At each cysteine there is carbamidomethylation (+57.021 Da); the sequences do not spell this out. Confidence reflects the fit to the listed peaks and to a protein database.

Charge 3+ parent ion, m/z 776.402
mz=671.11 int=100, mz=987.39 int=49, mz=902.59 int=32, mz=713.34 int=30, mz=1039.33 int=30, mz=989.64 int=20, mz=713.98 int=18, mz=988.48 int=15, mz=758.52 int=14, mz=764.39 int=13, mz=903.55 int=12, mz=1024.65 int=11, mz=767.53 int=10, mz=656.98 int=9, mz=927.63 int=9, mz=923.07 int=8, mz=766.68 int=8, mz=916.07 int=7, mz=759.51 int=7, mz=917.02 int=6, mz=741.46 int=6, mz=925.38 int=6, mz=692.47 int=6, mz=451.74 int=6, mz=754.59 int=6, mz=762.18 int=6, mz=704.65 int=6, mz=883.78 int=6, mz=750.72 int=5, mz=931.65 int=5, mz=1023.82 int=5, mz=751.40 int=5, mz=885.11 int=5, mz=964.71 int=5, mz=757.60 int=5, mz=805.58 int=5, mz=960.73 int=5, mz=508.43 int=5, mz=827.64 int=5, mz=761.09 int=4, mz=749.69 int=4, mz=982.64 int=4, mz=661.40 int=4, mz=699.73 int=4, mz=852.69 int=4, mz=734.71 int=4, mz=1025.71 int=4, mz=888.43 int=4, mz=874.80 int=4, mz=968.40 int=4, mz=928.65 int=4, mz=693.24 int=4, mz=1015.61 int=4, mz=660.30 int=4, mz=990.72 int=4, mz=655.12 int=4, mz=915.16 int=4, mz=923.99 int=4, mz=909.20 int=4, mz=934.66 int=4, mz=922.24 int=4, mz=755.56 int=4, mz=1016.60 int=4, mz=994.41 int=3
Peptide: SYVGSEHVQPPMLPLFPVAMK
Match confidence: 0.99
Modifications: none | Chemical formula: C108H167N25O28S2 | Calculated monoisotopic mass: 2326.1854 Da | Intensity explained: 51% | Bond coverage: 7 of 20 | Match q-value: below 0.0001 | Residues the ladder does not order: S1-Y2, G4-Q9, P10-M12, F16-K21
What each peak is: 692.47 y_6, 805.58 y_7, 902.59 y_8, 1015.61 y_9, 671.11 y_12++, 989.64 y_18++, 1039.33 y_19++, 987.39 b_9, 656.98 b_12++, 713.34 b_13++, 903.55 y_8 M+1, 988.48 b_9 M+1

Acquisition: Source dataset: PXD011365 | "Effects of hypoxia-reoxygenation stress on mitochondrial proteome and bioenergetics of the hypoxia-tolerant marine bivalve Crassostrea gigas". Organism(s): Magallana gigas. Sample conditions: material: gill mitochondria; extract: phosphoprotein-enriched mitochondrial proteins. The peptides come from proteins digested with trypsin. The fragment scans are low resolution (about ±0.5 m/z).